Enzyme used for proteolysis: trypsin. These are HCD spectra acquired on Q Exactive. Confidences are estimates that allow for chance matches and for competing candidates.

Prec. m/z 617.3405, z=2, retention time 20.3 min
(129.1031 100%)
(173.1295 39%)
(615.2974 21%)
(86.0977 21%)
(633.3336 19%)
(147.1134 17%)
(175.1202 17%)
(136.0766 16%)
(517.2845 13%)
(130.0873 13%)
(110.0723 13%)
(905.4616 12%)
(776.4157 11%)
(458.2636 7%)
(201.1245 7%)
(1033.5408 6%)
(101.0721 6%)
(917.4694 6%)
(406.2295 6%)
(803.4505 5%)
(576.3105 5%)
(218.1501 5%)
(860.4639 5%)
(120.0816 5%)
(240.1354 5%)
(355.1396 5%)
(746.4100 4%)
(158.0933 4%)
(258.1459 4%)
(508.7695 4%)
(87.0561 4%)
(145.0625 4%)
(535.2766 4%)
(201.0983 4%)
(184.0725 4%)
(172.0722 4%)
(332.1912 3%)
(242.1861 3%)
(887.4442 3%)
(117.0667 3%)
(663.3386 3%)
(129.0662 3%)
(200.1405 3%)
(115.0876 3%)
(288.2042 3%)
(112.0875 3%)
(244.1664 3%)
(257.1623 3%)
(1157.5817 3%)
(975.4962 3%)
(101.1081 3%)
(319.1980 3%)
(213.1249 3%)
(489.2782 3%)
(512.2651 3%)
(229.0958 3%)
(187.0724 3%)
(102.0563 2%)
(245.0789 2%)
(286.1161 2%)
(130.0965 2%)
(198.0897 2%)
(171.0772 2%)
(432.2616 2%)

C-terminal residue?
The residue is lysine (K).

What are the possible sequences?
SLKELQESTAK (prob. 0.99)

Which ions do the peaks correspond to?
imm L/I	86.0977
imm Q	101.0721
imm K	101.1081
imm E	102.0563
y1-H2O+	129.1031
y1-NH3+	130.0873
y1+	147.1134
a2+	173.1295
y2-H2O+	200.1405
b2+	201.1245
y2+	218.1501
y3+	319.1980
y4+	406.2295
b4+	458.2636
b9++	508.7695
y9++	517.2845
y5+	535.2766
y6+	663.3386
y7+	776.4157
y8-H2O+	887.4442
y8+	905.4616
y9+	1033.5408

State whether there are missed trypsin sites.
Missed cleavage count: 1; located after K3.